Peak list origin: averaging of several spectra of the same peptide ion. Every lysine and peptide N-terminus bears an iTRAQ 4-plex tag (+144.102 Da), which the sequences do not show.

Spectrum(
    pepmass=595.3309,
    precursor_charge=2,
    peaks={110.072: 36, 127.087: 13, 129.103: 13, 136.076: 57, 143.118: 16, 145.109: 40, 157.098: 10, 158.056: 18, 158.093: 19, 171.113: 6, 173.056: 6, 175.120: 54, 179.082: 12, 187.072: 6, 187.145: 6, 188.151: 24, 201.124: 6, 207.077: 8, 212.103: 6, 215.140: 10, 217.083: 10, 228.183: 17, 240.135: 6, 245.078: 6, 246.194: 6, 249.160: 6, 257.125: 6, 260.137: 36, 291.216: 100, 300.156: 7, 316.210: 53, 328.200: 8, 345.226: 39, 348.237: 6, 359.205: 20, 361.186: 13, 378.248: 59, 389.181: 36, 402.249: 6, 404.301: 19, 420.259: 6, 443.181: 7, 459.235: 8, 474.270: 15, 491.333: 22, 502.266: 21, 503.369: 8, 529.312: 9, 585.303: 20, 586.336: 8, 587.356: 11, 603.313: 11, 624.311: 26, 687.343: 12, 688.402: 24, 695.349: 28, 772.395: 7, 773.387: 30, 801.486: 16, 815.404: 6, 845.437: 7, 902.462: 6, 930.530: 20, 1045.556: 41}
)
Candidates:
- DELTLEGIR: high
Molecular formula: C48[13C]3H88N13[15N]O18
Backbone bonds with an ion: 8 of 8
Order not fixed by the main ion series: none
Matched peaks:
* 175.120 = y1
* 345.226 = y3
* 474.270 = y4
* 587.356 = y5
* 688.402 = y6
* 801.486 = y7
* 930.530 = y8
* 260.137 = b1
* 389.181 = b2
* 502.266 = b3
* 603.313 = b4
* 845.437 = b6
* 902.462 = b7
* 158.093 = y1-NH3
* 328.200 = y3-NH3
* 585.303 = b4-H2O
* 361.186 = a2
* 300.156 = int LEG
* 145.109 = tag ion

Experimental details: Origin (species): Plasmodium falciparum. How were the ions fragmented? By HCD.